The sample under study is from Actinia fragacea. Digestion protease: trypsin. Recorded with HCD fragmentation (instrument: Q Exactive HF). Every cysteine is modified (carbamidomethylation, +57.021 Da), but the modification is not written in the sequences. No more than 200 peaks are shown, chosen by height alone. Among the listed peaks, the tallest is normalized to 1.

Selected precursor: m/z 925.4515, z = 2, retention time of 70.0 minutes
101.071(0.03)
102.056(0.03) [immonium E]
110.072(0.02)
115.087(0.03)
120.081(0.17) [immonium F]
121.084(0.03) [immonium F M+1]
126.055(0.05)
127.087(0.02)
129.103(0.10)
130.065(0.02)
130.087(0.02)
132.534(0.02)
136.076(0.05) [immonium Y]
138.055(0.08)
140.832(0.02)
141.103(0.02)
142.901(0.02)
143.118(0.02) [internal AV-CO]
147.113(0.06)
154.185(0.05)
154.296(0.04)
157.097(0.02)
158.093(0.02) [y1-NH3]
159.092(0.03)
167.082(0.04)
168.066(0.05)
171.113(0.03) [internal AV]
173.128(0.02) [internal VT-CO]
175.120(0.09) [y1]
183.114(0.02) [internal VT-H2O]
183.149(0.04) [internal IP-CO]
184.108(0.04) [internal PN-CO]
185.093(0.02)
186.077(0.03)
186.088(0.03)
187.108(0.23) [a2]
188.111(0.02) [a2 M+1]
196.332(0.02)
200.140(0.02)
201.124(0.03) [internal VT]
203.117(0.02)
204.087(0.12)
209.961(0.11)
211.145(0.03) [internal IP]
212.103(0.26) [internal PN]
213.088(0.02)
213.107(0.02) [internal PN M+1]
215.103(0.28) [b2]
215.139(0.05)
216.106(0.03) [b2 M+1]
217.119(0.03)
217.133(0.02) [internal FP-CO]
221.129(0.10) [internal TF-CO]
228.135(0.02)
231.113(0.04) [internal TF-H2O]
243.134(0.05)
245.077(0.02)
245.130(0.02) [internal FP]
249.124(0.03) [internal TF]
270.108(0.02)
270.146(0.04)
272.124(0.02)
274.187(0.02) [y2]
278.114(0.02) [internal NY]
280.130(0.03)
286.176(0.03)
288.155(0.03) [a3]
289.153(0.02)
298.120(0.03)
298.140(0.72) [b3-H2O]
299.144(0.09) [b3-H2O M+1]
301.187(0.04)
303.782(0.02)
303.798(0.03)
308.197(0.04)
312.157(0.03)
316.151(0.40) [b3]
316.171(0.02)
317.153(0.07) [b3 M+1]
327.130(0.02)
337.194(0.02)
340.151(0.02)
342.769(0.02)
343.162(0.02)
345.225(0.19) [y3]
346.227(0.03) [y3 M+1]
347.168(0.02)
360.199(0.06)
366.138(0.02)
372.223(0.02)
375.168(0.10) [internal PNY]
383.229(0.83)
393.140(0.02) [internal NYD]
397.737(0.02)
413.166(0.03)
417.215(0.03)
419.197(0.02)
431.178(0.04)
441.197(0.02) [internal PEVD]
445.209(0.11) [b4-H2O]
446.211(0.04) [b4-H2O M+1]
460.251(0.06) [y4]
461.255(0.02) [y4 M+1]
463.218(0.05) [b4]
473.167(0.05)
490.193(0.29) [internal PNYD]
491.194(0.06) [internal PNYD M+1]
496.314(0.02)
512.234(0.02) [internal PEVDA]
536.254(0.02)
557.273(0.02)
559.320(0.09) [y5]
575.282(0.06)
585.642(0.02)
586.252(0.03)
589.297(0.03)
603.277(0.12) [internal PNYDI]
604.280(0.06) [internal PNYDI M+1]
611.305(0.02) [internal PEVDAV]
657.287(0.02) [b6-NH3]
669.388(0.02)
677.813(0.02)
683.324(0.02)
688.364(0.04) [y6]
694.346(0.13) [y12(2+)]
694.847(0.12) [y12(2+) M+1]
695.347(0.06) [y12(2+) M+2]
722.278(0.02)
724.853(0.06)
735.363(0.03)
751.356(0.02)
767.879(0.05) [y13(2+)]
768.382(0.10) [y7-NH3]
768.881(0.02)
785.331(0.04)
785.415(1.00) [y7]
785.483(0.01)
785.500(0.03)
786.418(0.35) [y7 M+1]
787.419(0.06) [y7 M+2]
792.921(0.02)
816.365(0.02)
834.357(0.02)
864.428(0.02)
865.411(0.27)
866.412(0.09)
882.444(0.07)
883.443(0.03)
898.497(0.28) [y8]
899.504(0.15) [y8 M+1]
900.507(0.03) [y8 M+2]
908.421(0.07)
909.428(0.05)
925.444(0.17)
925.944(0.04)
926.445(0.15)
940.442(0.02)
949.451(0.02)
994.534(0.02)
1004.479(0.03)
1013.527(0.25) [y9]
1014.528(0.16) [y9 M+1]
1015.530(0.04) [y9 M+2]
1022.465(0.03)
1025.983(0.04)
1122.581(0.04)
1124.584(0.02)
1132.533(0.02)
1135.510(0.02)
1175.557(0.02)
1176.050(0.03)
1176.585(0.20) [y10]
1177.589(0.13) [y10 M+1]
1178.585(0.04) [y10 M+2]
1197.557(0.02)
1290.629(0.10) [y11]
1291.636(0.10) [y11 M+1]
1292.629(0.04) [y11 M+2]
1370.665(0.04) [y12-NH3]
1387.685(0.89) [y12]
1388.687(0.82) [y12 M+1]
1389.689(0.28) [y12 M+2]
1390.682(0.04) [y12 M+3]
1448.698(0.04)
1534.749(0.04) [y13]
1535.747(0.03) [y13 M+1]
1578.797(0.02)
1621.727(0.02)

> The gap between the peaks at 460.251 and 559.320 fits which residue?
They sit 99.069 apart, and that matches valine (V) (residue mass 99.068).

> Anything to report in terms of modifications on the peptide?
No, nothing to report.

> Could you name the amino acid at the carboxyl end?
Arginine (R).

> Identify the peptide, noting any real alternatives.
DVTFPNYDIPEVDAVR, 0.99

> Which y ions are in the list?
y1, y2, y3, y4, y5, y6, y7, y8, y9, y10, y11, y12 and y13.

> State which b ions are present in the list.
b2, b3 and b4.

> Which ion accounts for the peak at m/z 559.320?
m/z 559.320 is y5: the last 5 residues (VDAVR), charge 1+.